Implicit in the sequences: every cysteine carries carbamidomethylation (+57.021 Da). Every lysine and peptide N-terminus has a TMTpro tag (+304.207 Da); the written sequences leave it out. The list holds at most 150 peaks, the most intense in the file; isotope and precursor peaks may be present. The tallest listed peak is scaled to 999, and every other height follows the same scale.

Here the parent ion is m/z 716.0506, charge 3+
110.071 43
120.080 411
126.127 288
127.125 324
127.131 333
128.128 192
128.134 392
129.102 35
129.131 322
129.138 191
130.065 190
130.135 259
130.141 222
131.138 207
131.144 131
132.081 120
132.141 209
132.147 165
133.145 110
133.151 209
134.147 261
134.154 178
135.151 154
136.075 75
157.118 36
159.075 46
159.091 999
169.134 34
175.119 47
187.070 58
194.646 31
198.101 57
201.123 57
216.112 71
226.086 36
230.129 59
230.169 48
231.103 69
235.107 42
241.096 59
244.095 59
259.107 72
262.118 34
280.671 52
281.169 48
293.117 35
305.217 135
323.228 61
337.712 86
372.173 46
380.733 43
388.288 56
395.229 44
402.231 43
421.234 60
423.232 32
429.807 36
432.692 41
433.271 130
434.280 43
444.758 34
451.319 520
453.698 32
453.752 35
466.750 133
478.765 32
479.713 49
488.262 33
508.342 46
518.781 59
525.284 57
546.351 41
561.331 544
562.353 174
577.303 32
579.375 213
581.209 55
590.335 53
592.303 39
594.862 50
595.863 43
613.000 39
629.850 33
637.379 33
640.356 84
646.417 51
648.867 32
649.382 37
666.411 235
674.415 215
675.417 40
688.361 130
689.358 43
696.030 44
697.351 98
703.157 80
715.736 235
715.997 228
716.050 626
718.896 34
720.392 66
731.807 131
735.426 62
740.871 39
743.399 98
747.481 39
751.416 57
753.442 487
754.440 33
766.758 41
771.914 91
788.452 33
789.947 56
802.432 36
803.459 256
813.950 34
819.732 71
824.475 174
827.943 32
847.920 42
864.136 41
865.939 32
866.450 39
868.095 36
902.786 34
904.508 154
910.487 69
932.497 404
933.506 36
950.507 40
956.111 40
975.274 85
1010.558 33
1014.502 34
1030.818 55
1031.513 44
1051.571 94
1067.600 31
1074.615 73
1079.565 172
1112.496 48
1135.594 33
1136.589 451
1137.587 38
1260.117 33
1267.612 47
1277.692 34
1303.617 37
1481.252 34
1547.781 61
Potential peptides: {"QQLEEFGWASSQK": "near certain, 99%"}
Modifications: only the fixed ones
Formula: C84[13C]14H150N20[15N]4O29
Monoisotopic mass: 2145.1352 Da
Matched intensity: 65%
Cleavages seen: 12 of 12
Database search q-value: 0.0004
From protein: Dual specificity protein phosphatase 15 (DUSP15, Q9H1R2)
Neutral mass: 2145.130 Da
Peaks accounted for:
mz,ion
120.080,immonium F
126.127,tag reporter
127.125,tag reporter
127.131,tag reporter
128.128,tag reporter
128.134,tag reporter
129.131,tag reporter
129.138,tag reporter
130.135,tag reporter
130.141,tag reporter
131.138,tag reporter
131.144,tag reporter
132.141,tag reporter
132.147,tag reporter
133.145,tag reporter
133.151,tag reporter
134.147,tag reporter
134.154,tag reporter
135.151,tag reporter
159.075,AS internal
159.091,immonium W
372.173,LEE internal
433.271,b1
451.319,y1
525.284,y7-H2O^2+
561.331,b2
562.353,y2-NH3
579.375,y2
646.417,a3
649.382,y3-NH3
666.411,y3
674.415,b3
675.417,b3 13C
716.050,p^3+
735.426,y4-H2O
753.442,y4
754.440,y4 13C
803.459,b4
824.475,y5
904.508,a5
932.497,b5
933.506,b5 13C
1010.558,y6
1051.571,a6
1079.565,b6
1136.589,b7
1137.587,b7 13C

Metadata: The material is from Homo sapiens. Experimental condition: run type: fraction series; material: spinal cord tissue; extract: high-pH reversed-phase peptide fraction; fraction: 86. The proteins had been digested by trypsin. Instrument used: Orbitrap Astral. Fragmentation used: HCD.